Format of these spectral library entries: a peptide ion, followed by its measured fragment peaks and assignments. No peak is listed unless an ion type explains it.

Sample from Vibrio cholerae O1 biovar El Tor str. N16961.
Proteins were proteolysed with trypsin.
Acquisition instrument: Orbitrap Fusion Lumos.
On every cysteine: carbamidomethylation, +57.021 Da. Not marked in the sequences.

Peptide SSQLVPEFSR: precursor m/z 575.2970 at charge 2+
101.0713 204 immonium Q
102.0554 25 immonium E
120.0812 53 immonium F
147.0767 23 a2
157.0610 25 b2-18
175.0715 26 b2
175.1193 69 y1
197.1291 39 int. VP
216.0987 28 int. SQ
227.1043 26 int. PE
242.1511 39 int. QL
285.1187 57 b3-18
303.1302 159 b3
318.1606 41 y5^2+
329.1842 28 int. SQL
341.2196 25 int. QLV
388.2200 48 a4
398.2024 30 b4-18
409.2204 58 y3
416.2152 217 b4
479.2629 80 y8-18^2+
497.2769 26 b5-18
515.2838 48 b5
618.2887 38 y5-17
635.3152 999 y5
734.3838 271 y6
847.4670 218 y7
975.5290 33 y8
Confidence: confident

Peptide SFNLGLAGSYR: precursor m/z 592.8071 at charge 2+
120.0812 149 immonium F
136.0761 71 immonium Y
175.1194 119 y1
185.1285 30 int. LA
200.1398 141 int. NL-28
207.1132 505 a2
228.1346 82 int. NL
235.1080 197 b2
262.1173 52 int. FN
285.1578 35 int. NLG
321.1572 53 a3
338.1829 29 y2
349.1513 198 b3
425.2156 27 y3
465.2104 26 y4-17
482.2361 207 y4
502.2272 27 b5-17
536.2476 28 y5-17
553.2740 377 y5
666.3576 189 y6
723.3798 999 y7
836.4641 274 y8
933.4845 72 y9-17
950.5063 348 y9
Confidence: confident